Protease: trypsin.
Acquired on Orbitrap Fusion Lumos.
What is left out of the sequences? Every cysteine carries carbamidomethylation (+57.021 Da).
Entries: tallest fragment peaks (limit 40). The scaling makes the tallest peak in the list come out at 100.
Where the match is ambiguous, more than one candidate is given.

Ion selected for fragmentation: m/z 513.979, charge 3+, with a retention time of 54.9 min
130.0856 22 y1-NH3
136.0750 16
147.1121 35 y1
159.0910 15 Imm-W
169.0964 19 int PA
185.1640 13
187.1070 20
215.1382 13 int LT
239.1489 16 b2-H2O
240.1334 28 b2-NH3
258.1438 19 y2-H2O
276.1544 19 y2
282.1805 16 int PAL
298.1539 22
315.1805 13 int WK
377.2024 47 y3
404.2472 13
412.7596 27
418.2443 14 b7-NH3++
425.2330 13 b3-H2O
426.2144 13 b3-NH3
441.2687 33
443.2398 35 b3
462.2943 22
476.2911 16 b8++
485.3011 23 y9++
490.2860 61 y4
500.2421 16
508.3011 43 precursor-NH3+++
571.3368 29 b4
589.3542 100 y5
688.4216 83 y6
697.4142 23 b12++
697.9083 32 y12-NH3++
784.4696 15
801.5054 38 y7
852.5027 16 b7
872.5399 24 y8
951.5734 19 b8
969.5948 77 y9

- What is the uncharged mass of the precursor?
  Taking the proton mass 1.00728 off the m/z and then multiplying by 3 gives 1538.915 Da.

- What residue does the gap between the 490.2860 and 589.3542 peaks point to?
  The step is 99.0682; valine (V) has residue mass 99.0684 and matches it.

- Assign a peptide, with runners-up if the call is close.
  {"KQWKPALVVLTEK": "99%"}

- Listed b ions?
  b3, b4, b7, b8 and b12.